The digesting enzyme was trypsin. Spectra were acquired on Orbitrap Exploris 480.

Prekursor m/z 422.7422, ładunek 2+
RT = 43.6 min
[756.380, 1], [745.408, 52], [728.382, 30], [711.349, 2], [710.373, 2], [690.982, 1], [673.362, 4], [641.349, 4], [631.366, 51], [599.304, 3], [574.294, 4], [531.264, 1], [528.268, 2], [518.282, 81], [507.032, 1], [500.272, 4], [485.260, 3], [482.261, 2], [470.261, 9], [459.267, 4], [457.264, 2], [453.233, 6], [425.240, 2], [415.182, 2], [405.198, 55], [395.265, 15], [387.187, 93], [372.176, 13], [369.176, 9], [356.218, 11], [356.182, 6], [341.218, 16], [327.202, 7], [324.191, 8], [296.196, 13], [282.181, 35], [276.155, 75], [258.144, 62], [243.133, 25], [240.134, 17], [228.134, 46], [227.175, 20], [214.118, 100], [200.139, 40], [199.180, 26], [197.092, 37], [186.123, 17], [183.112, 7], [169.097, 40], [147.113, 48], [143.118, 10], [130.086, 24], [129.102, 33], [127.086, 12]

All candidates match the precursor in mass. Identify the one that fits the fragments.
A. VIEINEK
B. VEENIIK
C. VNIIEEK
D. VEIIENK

C.

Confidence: very high
Peak annotations:
ion	m/z
y1-H2O	129.102
y1-NH3	130.086
y1	147.113
a2	186.123
b2-NH3	197.092
internal II-CO	199.180
internal NI-CO	200.139
b2	214.118
internal II	227.175
internal NI	228.134
internal IE	243.133
y2-H2O	258.144
y2	276.155
b3	327.202
internal NII	341.218
internal IIE	356.218
internal IEE	372.176
y3-H2O	387.187
y3	405.198
internal NIIE	470.261
internal IIEE	485.260
y4-H2O	500.272
y4	518.282
y5	631.366
y6-NH3	728.382
y6	745.408